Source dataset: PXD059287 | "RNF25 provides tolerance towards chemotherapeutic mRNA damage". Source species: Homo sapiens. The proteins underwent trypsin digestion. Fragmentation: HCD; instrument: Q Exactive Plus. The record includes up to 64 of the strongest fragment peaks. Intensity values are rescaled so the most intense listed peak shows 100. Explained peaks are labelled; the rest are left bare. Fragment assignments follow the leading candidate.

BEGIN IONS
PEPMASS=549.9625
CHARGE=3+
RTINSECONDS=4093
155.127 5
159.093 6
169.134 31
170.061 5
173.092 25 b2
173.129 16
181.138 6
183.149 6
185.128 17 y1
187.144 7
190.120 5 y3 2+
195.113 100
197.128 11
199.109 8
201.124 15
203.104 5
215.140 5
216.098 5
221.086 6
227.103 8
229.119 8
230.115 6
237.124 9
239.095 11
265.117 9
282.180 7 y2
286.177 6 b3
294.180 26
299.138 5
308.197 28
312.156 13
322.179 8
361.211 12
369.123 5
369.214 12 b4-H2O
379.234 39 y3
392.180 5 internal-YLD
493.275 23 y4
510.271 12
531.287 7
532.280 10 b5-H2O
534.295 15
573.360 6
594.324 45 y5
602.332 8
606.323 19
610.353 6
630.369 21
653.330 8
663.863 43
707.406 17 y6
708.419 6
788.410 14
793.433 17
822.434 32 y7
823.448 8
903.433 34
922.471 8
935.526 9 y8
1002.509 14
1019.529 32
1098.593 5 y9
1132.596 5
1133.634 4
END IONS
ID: TALTYYLDITNPPR(+10) - 0.99
Molecular formula: C69[13C]6H116N14[15N]4O23
Theoretical neutral mass: 1646.8543 Da
Cleavages seen: 11 of 13
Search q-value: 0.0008
From protein: NADPH--cytochrome P450 reductase (POR, P16435)
Residues: 369-382
Protein's organism: Homo sapiens
Neutral mass: 1646.866 Da